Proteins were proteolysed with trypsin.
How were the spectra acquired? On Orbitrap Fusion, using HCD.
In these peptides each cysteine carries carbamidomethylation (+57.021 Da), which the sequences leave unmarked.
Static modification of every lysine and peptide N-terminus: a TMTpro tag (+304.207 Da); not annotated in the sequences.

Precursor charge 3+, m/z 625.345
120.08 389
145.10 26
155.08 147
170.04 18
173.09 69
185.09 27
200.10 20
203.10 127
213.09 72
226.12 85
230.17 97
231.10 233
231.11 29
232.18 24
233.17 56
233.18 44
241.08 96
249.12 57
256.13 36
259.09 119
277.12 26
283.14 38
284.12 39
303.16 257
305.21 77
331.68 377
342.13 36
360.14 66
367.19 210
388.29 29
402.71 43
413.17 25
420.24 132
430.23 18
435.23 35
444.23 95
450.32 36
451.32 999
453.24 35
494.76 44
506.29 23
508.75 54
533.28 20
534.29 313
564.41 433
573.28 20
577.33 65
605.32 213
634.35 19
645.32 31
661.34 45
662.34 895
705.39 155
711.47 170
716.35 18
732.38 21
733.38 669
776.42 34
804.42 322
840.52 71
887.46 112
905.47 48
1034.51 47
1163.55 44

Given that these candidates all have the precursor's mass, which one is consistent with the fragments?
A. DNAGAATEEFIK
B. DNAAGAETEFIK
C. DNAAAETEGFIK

Option A. Matched b and y ions per candidate: 13 for A, 11 for B and 7 for C.

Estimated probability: 99%
Annotated peaks: {"451.32": "y1", "564.41": "y2", "711.47": "y3", "840.52": "y4", "420.24": "b1", "534.29": "b2", "605.32": "b3", "662.34": "b4", "733.38": "b5", "804.42": "b6", "905.47": "b7", "1034.51": "b8", "1163.55": "b9", "645.32": "b4-NH3", "716.35": "b5-NH3", "887.46": "b7-H2O", "506.29": "a2", "577.33": "a3", "634.35": "a4", "705.39": "a5", "776.42": "a6", "145.10": "AT-CO internal", "155.08": "AT-H2O internal", "173.09": "AT internal", "200.10": "AGA internal", "203.10": "TE-CO internal", "213.09": "TE-H2O internal", "231.10": "TE internal", "241.08": "EE-H2O internal", "249.12": "EF-CO internal", "259.09": "EE internal", "277.12": "EF internal", "342.13": "TEE-H2O internal", "360.14": "TEE internal", "120.08": "Imm-F", "305.21": "tag ion"}